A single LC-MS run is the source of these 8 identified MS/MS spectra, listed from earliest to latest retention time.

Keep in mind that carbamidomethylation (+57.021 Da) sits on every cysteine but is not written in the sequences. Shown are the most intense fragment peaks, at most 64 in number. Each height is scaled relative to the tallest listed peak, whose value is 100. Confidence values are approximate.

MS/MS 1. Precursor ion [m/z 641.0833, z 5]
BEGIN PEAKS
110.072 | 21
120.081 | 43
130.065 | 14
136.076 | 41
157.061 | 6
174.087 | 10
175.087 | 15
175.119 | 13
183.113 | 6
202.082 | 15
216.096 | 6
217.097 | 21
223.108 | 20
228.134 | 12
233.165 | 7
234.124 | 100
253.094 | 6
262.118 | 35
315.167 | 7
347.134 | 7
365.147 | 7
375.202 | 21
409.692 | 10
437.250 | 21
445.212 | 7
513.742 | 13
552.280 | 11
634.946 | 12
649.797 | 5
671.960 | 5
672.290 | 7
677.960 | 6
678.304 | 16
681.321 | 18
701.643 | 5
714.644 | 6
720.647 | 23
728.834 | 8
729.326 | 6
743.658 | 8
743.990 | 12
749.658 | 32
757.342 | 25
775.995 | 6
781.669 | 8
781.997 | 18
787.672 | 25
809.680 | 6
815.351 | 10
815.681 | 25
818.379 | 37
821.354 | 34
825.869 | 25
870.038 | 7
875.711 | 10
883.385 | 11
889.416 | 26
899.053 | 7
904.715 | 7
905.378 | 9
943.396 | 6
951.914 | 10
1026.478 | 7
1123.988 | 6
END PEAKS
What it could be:
#1 NFINSYTNSGAEHDHGTGGGGTHAHEDVYR as its M+1 isotope (prob. 98%)
Formula: C134H190N44O49
Share of listed intensity explained: 75%
Taxon: Helicobacter cinaedi
Residues whose order the peaks leave open: N1-F2, E12-H13, G19-T22, V28-Y29
Labelled peaks: immonium H at 110.072 | immonium F at 120.081 | immonium Y at 136.076 | int. NS-CO at 174.087 | y1 at 175.119 | int. NS at 202.082 | int. TN at 216.096 | int. IN at 228.134 | a2 at 234.124 | int. HD at 253.094 | b2 at 262.118 | int. INS at 315.167 | int. NSY-H2O at 347.134 | int. NSY at 365.147 | b3 at 375.202 | y6++ at 409.692 | y3 at 437.250 | y7++ at 445.212 | y8++ at 513.742 | y4 at 552.280 | y12++ at 649.797 | y19+++ at 677.960 | y13++ at 678.304 | y5 at 681.321 | y20+++ at 701.643 | y21+++ at 720.647 | y14++ at 728.834 | y22+++ at 749.658 | y15++ at 757.342 | y23+++ at 787.672 | y6 at 818.379 | y24+++ at 821.354 | y16++ at 825.869 | y25+++ at 875.711 | y17++ at 883.385 | y7 at 889.416 | y26+++ at 904.715 | b18-NH3++ at 943.396 | y8 at 1026.478 | y22++ at 1123.988

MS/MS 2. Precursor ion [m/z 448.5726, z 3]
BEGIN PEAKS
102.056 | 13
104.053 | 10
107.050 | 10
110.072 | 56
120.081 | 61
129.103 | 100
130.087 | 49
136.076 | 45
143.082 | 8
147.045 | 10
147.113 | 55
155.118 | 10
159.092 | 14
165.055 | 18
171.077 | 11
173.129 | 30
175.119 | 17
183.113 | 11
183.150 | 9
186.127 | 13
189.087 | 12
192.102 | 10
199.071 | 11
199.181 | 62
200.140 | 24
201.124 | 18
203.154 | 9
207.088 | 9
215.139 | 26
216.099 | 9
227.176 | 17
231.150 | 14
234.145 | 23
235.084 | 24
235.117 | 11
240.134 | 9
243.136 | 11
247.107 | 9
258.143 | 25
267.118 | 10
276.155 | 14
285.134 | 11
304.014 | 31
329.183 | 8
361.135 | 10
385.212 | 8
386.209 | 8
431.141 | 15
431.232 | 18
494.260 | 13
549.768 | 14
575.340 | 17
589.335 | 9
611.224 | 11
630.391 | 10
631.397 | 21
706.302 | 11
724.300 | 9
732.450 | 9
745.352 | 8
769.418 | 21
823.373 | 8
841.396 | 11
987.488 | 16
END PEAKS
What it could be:
#1 ILESMGHSIVEK as its M+1 isotope (prob. 99%)
Formula: C58H99N15O19S
Share of listed intensity explained: 40%
Taxon: Helicobacter cinaedi
Residues whose order the peaks leave open: S4-M5, G6-H7, S8-V10
Labelled peaks: immonium E at 102.056 | immonium M at 104.053 | immonium H at 110.072 | y1-H2O at 129.103 | y1-NH3 at 130.087 | y1 at 147.113 | a2 at 199.181 | b2 at 227.176 | y2-H2O at 258.143 | y2 at 276.155 | y7++ at 385.212 | y10-H2O++ at 549.768 | y5 at 575.340 | y7 at 769.418 | y9 at 987.488

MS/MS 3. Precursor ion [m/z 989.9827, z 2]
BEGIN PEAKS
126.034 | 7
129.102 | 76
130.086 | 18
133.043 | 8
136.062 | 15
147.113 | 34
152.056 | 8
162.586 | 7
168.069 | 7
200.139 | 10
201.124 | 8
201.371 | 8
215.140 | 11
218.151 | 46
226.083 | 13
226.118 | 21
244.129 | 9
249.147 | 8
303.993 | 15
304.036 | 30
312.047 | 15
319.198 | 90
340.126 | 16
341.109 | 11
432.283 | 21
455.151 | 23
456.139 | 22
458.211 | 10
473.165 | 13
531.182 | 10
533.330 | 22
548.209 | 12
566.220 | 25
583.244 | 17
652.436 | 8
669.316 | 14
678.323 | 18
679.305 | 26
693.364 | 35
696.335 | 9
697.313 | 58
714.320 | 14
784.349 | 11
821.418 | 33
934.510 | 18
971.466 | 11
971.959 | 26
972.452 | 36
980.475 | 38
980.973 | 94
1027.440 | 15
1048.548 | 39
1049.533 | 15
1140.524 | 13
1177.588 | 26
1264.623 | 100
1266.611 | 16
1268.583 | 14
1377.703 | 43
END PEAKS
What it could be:
#1 QNDDKLSENLQCTITAK as its M+1 isotope (prob. 99%)
Formula: C80H136N24O32S
Share of listed intensity explained: 74%
Residues whose order the peaks leave open: Q1-D4
Labelled peaks: y1-H2O at 129.102 | y1-NH3 at 130.086 | immonium C(cam) at 133.043 | y1 at 147.113 | y2-H2O at 200.139 | y2-NH3 at 201.124 | int. TI at 215.140 | y2 at 218.151 | b2-NH3 at 226.083 | int. DK at 244.129 | y3 at 319.198 | b3-H2O at 340.126 | b3-NH3 at 341.109 | y4 at 432.283 | b4-H2O at 455.151 | b4-NH3 at 456.139 | b4 at 473.165 | y5 at 533.330 | b5-H2O at 583.244 | y6 at 693.364 | b6-H2O at 696.335 | b6-NH3 at 697.313 | b12-H2O++ at 714.320 | b7-NH3 at 784.349 | y7 at 821.418 | y8 at 934.510 | prec-H2O++ at 980.475 | prec-NH3++ at 980.973 | b9-NH3 at 1027.440 | y9 at 1048.548 | b10-NH3 at 1140.524 | y10 at 1177.588 | y11 at 1264.623 | b11-NH3 at 1268.583 | y12 at 1377.703

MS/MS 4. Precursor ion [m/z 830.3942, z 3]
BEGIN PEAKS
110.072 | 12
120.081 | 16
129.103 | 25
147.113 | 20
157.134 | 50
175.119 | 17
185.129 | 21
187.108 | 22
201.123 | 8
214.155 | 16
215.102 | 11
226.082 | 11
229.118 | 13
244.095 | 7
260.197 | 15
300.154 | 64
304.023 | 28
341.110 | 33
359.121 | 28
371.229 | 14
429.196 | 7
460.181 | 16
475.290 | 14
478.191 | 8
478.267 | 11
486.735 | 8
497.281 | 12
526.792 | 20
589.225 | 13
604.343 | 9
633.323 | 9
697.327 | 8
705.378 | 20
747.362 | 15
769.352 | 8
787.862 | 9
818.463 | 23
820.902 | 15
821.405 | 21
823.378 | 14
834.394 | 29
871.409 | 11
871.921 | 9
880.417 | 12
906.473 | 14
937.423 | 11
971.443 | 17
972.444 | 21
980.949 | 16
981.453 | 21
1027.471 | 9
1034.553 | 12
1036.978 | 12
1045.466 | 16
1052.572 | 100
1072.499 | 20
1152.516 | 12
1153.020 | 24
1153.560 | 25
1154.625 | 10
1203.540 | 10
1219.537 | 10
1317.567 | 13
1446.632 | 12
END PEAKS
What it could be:
#1 ALDVESDIAKENMTHSNSEIER as its M+1 isotope (prob. 99%)
Formula: C101H166N30O41S
Share of listed intensity explained: 43%
Taxon: Helicobacter cinaedi
Residues whose order the peaks leave open: A1-L2, D7-I8, S18-E21
Labelled peaks: immonium H at 110.072 | a2 at 157.134 | y1 at 175.119 | b2 at 185.129 | b3 at 300.154 | y5 at 633.323 | y6 at 747.362 | y13++ at 787.862 | y14++ at 823.378 | y7 at 834.394 | b16++ at 871.409 | y16++ at 937.423 | y8 at 971.443 | y17-NH3++ at 972.444 | y17++ at 980.949 | y17++ isotope at 981.453 | b19-H2O++ at 1027.471 | y18-NH3++ at 1036.978 | y18++ at 1045.466 | y9 at 1072.499 | y20++ at 1152.516 | y20++ isotope at 1153.020 | b11-H2O at 1153.560 | y10 at 1203.540 | y11 at 1317.567 | y12 at 1446.632

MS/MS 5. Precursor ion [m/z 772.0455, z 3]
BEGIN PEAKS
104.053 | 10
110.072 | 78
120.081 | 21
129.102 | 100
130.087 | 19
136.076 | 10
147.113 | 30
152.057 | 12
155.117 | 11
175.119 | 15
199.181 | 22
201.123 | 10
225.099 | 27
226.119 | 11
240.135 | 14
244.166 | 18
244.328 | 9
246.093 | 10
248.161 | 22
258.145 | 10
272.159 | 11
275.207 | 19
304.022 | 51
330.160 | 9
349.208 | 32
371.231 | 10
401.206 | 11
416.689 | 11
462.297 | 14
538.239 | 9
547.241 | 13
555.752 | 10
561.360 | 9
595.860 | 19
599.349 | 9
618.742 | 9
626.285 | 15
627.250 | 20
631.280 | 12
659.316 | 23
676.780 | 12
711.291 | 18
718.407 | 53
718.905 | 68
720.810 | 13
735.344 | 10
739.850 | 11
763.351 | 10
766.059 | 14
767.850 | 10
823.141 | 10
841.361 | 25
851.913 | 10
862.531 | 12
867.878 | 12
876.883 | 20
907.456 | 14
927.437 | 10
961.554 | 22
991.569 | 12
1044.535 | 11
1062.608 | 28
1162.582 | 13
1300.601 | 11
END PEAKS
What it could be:
#1 HSSLSNHSQDCVSLEAVITTK as its M+1 isotope (prob. 99%)
Formula: C95H157N29O36S
Share of listed intensity explained: 45%
Residues whose order the peaks leave open: H1-S2, S3-N6, S8-D10, S13-E15
Labelled peaks: immonium H at 110.072 | y1-H2O at 129.102 | y1-NH3 at 130.087 | y1 at 147.113 | b2 at 225.099 | y2 at 248.161 | y3 at 349.208 | int. SLEA at 401.206 | b8-H2O++ at 416.689 | y4 at 462.297 | b10-H2O++ at 538.239 | b10++ at 547.241 | y5 at 561.360 | b11-NH3++ at 618.742 | b6 at 626.285 | b11++ at 627.250 | b12++ at 676.780 | b13-H2O++ at 711.291 | b7 at 763.351 | b15++ at 841.361 | b16-H2O++ at 867.878 | b16++ at 876.883 | y9 at 961.554

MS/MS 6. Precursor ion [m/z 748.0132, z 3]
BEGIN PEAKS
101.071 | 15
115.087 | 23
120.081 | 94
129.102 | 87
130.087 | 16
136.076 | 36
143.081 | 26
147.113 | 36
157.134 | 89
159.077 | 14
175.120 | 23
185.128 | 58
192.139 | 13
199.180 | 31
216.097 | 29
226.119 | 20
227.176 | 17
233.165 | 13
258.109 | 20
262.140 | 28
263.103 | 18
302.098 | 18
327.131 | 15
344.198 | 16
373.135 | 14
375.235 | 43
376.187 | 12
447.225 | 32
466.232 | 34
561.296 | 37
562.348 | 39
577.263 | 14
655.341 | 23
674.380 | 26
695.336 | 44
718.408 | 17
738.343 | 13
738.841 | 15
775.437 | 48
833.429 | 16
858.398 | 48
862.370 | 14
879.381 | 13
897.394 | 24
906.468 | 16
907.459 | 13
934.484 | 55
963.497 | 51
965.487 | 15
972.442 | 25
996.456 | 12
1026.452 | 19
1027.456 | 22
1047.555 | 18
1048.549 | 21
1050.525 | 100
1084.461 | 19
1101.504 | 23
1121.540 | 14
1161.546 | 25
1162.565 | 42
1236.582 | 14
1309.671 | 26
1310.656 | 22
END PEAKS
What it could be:
#1 TNQYDKEFIENYTQGFDK as its M+2 isotope (prob. 99%)
Formula: C100H142N24O35
Share of listed intensity explained: 32%
Taxon: Helicobacter cinaedi
Residues whose order the peaks leave open: T1-N2, Q3-E7, I9-E10, T13-Q14, G15-F16
Labelled peaks: immonium Q at 101.071 | immonium F at 120.081 | y1-H2O at 129.102 | y1-NH3 at 130.087 | immonium Y at 136.076 | y1 at 147.113 | b2 at 216.097 | y2 at 262.140 | b3-NH3 at 327.131 | y4 at 466.232 | y5-NH3 at 577.263 | y6 at 695.336 | y7 at 858.398 | b7 at 879.381 | y8 at 972.442 | b8 at 1026.452 | b8 isotope at 1027.456 | y9-NH3 at 1084.461

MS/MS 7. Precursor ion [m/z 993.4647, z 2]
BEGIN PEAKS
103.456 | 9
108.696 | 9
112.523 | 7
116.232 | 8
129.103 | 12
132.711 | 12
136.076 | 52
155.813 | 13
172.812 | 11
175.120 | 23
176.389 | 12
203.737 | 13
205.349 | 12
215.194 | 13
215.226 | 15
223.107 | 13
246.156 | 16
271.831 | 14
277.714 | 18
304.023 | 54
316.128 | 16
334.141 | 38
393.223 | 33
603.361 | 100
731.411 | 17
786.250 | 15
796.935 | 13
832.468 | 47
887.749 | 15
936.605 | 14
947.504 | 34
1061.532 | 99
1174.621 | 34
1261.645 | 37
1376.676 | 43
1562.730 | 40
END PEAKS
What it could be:
#1 YSTAGEDSINDTQPIFAR as its M+1 isotope (prob. 99%)
Formula: C85H129N23O32
Share of listed intensity explained: 67%
Taxon: Helicobacter cinaedi
Residues whose order the peaks leave open: Y1-A4, G5-E6, P14-I15
Labelled peaks: immonium Y at 136.076 | y1 at 175.120 | a2 at 223.107 | y2 at 246.156 | b3-H2O at 334.141 | y3 at 393.223 | y5 at 603.361 | y6 at 731.411 | y7 at 832.468 | y8 at 947.504 | y9 at 1061.532 | y10 at 1174.621 | y11 at 1261.645 | y12 at 1376.676 | y14 at 1562.730

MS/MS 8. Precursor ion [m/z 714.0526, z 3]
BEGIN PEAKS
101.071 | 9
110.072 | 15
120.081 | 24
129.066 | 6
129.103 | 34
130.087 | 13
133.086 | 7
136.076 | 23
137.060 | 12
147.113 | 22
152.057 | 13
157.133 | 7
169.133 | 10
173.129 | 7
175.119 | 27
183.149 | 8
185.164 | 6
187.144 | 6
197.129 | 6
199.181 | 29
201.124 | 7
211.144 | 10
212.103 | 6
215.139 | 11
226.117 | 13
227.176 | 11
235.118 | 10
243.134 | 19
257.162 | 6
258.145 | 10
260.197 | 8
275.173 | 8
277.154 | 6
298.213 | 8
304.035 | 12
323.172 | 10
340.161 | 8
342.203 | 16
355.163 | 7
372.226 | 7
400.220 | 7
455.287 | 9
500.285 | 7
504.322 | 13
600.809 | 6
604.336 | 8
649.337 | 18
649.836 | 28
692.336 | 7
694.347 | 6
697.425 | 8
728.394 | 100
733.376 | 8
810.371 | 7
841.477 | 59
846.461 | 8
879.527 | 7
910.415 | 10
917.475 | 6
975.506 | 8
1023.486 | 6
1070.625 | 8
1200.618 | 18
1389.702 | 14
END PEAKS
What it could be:
#1 RITELDLPPQELESEIQK as its M+2 isotope (prob. 99%)
Formula: C93H156N24O33
Share of listed intensity explained: 48%
Taxon: Helicobacter cinaedi
Residues whose order the peaks leave open: R1-E4, L5-D6, P9-Q10, S14-I16
Labelled peaks: immonium Q at 101.071 | y1-H2O at 129.103 | y1-NH3 at 130.087 | y1 at 147.113 | y2-H2O at 257.162 | y2-NH3 at 258.145 | y2 at 275.173 | int. PPQ at 323.172 | int. LDL at 342.203 | int. PQE at 355.163 | b4 at 500.285 | y10++ at 600.809 | y5 at 604.336 | y11++ at 649.337 | y11++ isotope at 649.836 | int. PPQELE at 694.347 | b6 at 728.394 | y6 at 733.376 | b7 at 841.477 | y7 at 846.461 | y8 at 975.506 | y10 at 1200.618

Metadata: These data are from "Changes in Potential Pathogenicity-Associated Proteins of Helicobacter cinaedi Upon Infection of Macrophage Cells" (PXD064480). Derived from Helicobacter cinaedi CCUG 18818 = ATCC BAA-847. The sample: strain: ATCC BAA-847. The proteins had been digested by trypsin. Instrument of acquisition: Q Exactive HF.